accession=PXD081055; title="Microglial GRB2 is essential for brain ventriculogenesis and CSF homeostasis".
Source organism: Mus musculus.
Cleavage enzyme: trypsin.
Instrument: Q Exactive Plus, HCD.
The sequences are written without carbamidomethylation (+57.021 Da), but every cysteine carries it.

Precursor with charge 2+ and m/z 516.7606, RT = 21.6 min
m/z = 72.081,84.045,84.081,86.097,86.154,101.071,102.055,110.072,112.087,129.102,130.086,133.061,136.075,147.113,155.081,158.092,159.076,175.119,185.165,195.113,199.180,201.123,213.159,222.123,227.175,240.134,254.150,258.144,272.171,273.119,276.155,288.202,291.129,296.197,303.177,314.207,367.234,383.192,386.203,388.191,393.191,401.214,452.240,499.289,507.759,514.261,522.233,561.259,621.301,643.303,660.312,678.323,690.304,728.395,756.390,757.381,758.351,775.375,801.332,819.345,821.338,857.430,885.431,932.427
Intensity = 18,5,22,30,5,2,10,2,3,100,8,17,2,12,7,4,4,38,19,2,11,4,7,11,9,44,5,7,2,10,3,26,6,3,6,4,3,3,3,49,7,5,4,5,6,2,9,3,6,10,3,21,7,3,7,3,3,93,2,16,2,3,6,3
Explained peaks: [(775.38, "y7+"), (388.19, "y7++"), (240.13, "b2-H2O+"), (175.12, "y1+"), (84.08, "Imm-K-NH3"), (678.32, "y6+"), (72.08, "Imm-V"), (102.06, "a1+"), (522.23, "y4+"), (155.08, "int(PG)"), (258.14, "b2+"), (393.19, "y3+"), (507.76, "prec-H2O++"), (621.30, "y5+"), (254.15, "int(PGV)"), (84.05, "Imm-E-H2O"), (158.09, "y1-NH3+"), (452.24, "y8++"), (758.35, "y7-NH3+"), (660.31, "y6-H2O+"), (112.09, "Imm-R-NH3"), (383.19, "int(PGVE)")]
Assignment: EKPGVESMR
Conf.: almost certain, 99%
Chemical formula: C42H73N13O15S
Matched intensity: 48%
Organism: Mus musculus